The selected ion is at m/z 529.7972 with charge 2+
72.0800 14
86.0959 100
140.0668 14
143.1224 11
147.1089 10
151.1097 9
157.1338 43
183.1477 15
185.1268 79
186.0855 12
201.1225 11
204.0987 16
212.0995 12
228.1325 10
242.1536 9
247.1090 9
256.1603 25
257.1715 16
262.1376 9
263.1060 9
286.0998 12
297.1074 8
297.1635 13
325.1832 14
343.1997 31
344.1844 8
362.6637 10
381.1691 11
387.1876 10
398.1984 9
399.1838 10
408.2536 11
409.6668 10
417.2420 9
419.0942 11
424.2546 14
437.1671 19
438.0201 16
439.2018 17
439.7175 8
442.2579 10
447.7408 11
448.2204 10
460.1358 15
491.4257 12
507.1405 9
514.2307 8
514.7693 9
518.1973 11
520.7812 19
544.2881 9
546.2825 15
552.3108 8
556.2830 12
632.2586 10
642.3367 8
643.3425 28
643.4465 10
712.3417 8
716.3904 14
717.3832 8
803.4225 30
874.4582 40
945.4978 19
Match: LAASAVEIER (99%)
Formula: C45H79N13O16
Precursor error: +2.9 ppm
Protein match: Peptidyl-prolyl cis-trans isomerase (L484_021127, W9RC57)
Residues: 209-218
Residues the ladder does not order: A5-V6, I8-R10
Peak labels: imm. V 72.08, imm. L/I 86.10, a_2 157.13, b_2 185.13, b_3 256.16, b_4-H2O 325.18, b_4 343.20, int(SAVE) 387.19, y_3 417.24, parent-H2O++ 520.78, y_4 546.28, b_7 642.34, y_6 716.39, y_7 803.42, y_8 874.46, y_9 945.50

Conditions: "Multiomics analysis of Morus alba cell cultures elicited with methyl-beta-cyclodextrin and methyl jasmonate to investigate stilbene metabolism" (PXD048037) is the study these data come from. The sample material stems from Morus alba. Lyophilized cells washed, phenol protein extraction, methanol/ammonium acetate precipitation, trypsin digestion, C18 cleanup; Agilent 1290 UHPLC with AdvanceBio Peptide mapping column, 3-40% ACN gradient, 6550 iFunnel Q-TOF, Auto MS/MS top 20, label-free. Sample conditions: material: suspension culture cells; extract: total protein, phenol extraction, tryptic digest. Digestion of the proteins employed trypsin. MS2 spectra: CID, acquired on 6550 iFunnel Q-TOF LC/MS.